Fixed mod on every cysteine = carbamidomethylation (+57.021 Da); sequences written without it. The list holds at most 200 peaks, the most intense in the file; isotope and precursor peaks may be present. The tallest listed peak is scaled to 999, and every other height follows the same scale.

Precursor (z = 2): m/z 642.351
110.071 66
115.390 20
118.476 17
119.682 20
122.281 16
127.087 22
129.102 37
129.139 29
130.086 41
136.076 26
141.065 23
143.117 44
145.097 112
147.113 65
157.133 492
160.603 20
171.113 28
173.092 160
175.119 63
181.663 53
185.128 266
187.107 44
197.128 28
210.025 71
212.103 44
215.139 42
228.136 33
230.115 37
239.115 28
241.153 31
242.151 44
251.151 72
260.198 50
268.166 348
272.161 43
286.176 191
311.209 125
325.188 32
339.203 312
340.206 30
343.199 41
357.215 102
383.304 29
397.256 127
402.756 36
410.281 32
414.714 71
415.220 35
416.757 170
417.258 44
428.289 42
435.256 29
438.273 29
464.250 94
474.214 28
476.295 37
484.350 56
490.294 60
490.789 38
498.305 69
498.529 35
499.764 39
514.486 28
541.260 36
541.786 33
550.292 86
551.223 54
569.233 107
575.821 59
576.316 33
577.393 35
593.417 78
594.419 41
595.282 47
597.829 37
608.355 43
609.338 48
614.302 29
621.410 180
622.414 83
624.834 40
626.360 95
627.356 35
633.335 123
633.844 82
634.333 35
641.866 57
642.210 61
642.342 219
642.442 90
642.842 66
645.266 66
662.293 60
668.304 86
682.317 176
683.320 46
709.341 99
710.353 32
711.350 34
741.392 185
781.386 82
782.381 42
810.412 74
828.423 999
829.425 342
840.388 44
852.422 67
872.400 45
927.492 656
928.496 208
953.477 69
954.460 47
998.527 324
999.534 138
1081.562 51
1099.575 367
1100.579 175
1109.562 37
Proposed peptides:
  ALTAVSDQTHIK (99%)
PTMs: none
Elemental formula: C55H94N16O19
Theoretical neutral mass: 1282.6881 Da
Intensity explained: 63%
Cleavages seen: 10 of 11
Organism: Mycobacterium tuberculosis
Observed mass: 1282.687 Da
Order not shown by the fragments: A1-L2
Fragment ions: imm(H) at 110.07; y(1)-H2O at 129.10; y(1)-NH3 at 130.09; int AV-CO at 143.12; int TA-CO at 145.10; y(1) at 147.11; a(2) at 157.13; int AV at 171.11; int TA at 173.09; b(2) at 185.13; int VS at 187.11; int LT-H2O at 197.13; int QT-H2O at 212.10; int LT at 215.14; int QT at 230.12; int TH at 239.12; int HI at 251.15; y(2) at 260.20; b(3)-H2O at 268.17; int TAV at 272.16; b(3) at 286.18; b(4)-H2O at 339.20; b(4)-H2O isotope at 340.21; b(4) at 357.22; y(3) at 397.26; y(7)²⁺ at 414.71; b(5)-H2O at 438.27; y(8)²⁺ at 464.25; y(4) at 498.31; y(9)²⁺ at 499.76; y(10)²⁺ at 550.29; y(11)-H2O²⁺ at 597.83; y(5)-H2O at 608.36; y(5)-NH3 at 609.34; y(5) at 626.36; y(6) at 741.39; y(7)-H2O at 810.41; y(7) at 828.42; y(7) isotope at 829.43; y(8) at 927.49; y(8) isotope at 928.50; y(9) at 998.53; y(9) isotope at 999.53; y(10)-H2O at 1081.56; y(10) at 1099.58; y(10) isotope at 1100.58

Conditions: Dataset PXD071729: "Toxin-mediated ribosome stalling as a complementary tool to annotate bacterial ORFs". The sample originates from Mycobacterium tuberculosis H37Rv. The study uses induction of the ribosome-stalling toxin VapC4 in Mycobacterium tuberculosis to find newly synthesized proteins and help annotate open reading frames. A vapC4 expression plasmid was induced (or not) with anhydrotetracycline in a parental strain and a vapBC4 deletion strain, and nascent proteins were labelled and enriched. Protein digestion was performed with trypsin. Run on Orbitrap Eclipse.